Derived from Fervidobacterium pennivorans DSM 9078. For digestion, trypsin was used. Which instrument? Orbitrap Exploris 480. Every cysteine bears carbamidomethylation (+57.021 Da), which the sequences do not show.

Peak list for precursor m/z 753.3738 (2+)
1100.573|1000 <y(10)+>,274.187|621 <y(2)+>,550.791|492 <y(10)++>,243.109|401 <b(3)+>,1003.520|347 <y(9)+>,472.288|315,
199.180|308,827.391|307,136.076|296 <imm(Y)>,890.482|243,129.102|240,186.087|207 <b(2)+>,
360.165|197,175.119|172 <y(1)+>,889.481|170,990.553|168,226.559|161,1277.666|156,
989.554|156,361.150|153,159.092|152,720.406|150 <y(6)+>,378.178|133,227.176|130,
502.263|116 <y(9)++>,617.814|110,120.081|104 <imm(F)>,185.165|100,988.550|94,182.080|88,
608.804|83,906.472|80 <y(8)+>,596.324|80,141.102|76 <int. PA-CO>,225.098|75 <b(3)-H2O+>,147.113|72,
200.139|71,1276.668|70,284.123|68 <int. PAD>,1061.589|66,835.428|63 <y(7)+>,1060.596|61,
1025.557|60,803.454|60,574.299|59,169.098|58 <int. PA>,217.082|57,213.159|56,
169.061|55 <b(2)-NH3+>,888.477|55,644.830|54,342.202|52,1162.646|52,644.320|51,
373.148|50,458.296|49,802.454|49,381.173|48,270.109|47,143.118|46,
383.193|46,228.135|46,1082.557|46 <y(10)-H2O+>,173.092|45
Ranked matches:
* ANGYPPADAFIDVR - near certain, 99%
Modifications: none; Elemental formula: C68H100N18O21; Share of listed intensity explained: 48%; Cleavages seen: 9 of 13; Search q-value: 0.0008; Measured neutral mass: 1504.733 Da; Stretches of unproven order: A1-N2, A9-D12